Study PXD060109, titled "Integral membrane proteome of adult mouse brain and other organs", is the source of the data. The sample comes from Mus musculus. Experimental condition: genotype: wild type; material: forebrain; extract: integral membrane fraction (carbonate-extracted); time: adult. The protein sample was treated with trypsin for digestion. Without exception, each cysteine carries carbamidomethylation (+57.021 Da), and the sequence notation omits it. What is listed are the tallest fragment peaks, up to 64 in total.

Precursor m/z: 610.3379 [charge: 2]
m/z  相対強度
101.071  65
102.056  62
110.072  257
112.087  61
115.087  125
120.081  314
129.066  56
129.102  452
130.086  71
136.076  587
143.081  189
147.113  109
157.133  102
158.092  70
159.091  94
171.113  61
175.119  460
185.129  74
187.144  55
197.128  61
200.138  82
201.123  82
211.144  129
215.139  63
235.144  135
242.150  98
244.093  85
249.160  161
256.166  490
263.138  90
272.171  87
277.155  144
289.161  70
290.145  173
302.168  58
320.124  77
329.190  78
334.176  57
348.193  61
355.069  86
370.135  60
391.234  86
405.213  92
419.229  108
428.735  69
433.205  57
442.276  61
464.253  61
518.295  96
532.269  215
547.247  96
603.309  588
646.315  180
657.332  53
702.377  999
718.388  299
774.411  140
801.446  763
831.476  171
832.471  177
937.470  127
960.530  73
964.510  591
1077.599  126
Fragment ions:
175.119  y1
290.145  y2
532.269  y4
603.309  y5
702.377  y6
801.446  y7
964.510  y8
1077.599  y9
143.081  b2
256.166  b3
419.229  b4
518.295  b5
158.092  y1-NH3
115.087  a2
391.234  a4
157.133  int AL-CO
171.113  int VA
185.129  int AL
235.144  int YV-CO
249.160  int LY-CO
263.138  int YV
277.155  int LY
348.193  int ALY
102.056  imm. E
112.087  imm. R-NH3
136.076  imm. Y
Peptide call: AALYVVAIEDR, secure, 99%
PTMs: none | Molecular formula: C55H90N14O17 | Matched intensity: 61% | Bond coverage: 8 of 10 | Protein match: Protein arginine N-methyltransferase 8 (Prmt8, Q6PAK3) | Residues: 219-229 | Neutral mass: 1218.661 Da | Stretches of unproven order: I8-E9